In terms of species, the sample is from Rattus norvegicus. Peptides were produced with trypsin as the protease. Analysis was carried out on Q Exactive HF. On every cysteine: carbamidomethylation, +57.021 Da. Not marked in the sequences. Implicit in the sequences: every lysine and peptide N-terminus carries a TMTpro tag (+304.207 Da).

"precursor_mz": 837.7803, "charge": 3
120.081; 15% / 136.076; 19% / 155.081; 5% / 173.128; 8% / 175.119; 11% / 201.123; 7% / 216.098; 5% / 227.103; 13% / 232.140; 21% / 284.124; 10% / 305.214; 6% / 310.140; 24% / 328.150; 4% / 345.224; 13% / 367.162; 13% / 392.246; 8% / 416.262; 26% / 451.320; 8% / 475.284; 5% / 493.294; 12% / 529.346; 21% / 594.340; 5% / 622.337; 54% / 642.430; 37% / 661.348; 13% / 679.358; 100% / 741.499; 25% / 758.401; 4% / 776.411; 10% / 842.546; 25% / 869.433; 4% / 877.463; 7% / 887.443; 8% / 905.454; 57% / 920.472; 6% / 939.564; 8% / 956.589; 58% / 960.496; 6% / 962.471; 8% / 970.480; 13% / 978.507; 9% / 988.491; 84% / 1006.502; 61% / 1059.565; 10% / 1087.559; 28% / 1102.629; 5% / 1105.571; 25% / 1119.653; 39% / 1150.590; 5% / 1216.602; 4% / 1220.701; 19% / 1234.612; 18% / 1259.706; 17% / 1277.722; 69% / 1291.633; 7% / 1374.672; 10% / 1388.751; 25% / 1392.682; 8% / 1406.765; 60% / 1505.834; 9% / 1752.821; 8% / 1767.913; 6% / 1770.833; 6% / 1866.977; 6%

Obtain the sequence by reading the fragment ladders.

The precursor sits at m/z 837.7803 with charge 3+, so the neutral mass is 2510.319 Da.

Reading from the C-terminal end, the y series starts at water plus a proton (19.018):
y1 175.119: +156.101 = R
y2 232.140: +57.021 = G
y3 345.224: +113.084 = L/I
y4 416.262: +71.038 = A
y5 529.346: +113.084 = L/I
y6 642.430: +113.084 = L/I
y7 741.499: +99.069 = V
y8 842.546: +101.047 = T
y9 956.589: +114.043 = N
y10 1119.653: +163.064 = Y
y11 1220.701: +101.048 = T
y12 1277.722: +57.021 = G
y13 1406.765: +129.043 = E
y14 1505.834: +99.069 = V
Last y ion to MH+: 1005.49 = an unassigned stretch

b series read N-terminus first; origin at a proton (1.007):
b1 392.246: +391.239 = S with the terminal +304.21
b2 493.294: +101.048 = T
b3 622.337: +129.043 = E
b4 679.358: +57.021 = G
b5 776.411: +97.053 = P
b6 905.454: +129.043 = E
b7 1006.502: +101.048 = T
b8 1105.571: +99.069 = V
b9 1234.612: +129.041 = E
b10 1291.633: +57.021 = G
b11 1392.682: +101.049 = T
b? 1770.833: +378.151 = an unassigned stretch

Match: STEGPETVEGTYNTVLLAIGR, calculated mass 2510.319 Da. The steps do not tell L from I, so the letters chosen there are not shown by the ladders.

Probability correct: 99%
Peak assignments:
175.119  y1
232.140  y2
345.224  y3
416.262  y4
529.346  y5
642.430  y6
741.499  y7
842.546  y8
956.589  y9
1119.653  y10
1220.701  y11
1277.722  y12
1406.765  y13
1505.834  y14
392.246  b1
493.294  b2
622.337  b3
679.358  b4
776.411  b5
905.454  b6
1006.502  b7
1105.571  b8
1234.612  b9
1291.633  b10
1392.682  b11
1770.833  b14
939.564  y9-NH3
1102.629  y10-NH3
1259.706  y12-H2O
1388.751  y13-H2O
475.284  b2-H2O
661.348  b4-H2O
758.401  b5-H2O
887.443  b6-H2O
988.491  b7-H2O
1087.559  b8-H2O
1216.602  b9-H2O
1374.672  b11-H2O
1752.821  b14-H2O
594.340  a3
877.463  a6
978.507  a7
155.081  int. GP
173.128  int. TV-CO
201.123  int. TV
216.098  int. NT
227.103  int. PE
284.124  int. EGP
310.140  int. PET-H2O
328.150  int. PET
136.076  imm. Y
305.214  tag ion